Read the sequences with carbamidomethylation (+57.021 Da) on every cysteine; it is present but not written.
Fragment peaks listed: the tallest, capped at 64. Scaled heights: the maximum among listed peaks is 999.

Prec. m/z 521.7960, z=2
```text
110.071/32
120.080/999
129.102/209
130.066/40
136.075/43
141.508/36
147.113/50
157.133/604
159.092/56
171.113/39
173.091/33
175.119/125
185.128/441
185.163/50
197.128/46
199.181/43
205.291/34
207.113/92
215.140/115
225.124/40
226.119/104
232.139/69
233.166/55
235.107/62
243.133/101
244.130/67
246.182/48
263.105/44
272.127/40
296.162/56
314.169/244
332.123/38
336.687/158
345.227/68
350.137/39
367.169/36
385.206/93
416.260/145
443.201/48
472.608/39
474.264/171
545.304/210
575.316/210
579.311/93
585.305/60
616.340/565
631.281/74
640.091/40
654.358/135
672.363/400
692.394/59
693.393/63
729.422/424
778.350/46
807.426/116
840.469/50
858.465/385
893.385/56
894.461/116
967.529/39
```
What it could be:
- ALEIAEALGR | near certain
PTMs: none
Elemental formula: C45H79N13O15
Calculated mass: 1041.5819 Da
Precursor error: -4.2 ppm
Bond coverage: 8 of 9
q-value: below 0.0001
Neutral mass: 1041.577 Da
Marked peaks: a2 (157.13); internal-LG (171.11); y1 (175.12); b2 (185.13); internal-LE-CO (215.14); internal-LE-H2O (225.12); y2 (232.14); internal-LE (243.13); b3-H2O (296.16); b3 (314.17); y3 (345.23); internal-IAEA (385.21); y4 (416.26); y5 (545.30); y6 (616.34); y7 (729.42); y8 (858.47)
Likely also present: DKWSNFDPTGLER, 3+, precursor 522.25. Ions: b2 (244.13); y4 (474.26); y5 (575.32); b5 (631.28); y6 (672.36); b6 (778.35)

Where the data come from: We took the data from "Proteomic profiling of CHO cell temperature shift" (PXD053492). Organism(s): Cricetulus griseus. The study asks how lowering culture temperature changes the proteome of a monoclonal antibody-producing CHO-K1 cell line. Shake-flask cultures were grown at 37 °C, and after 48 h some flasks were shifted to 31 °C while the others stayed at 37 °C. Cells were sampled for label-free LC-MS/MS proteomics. Sample conditions: strain: CHO-K1 (monoclonal antibody producing); material: cells; medium: SFM-II; treatment: temperature shift to 31 °C. The digesting enzyme was trypsin. Fragment spectra were generated by HCD and measured on Orbitrap Eclipse.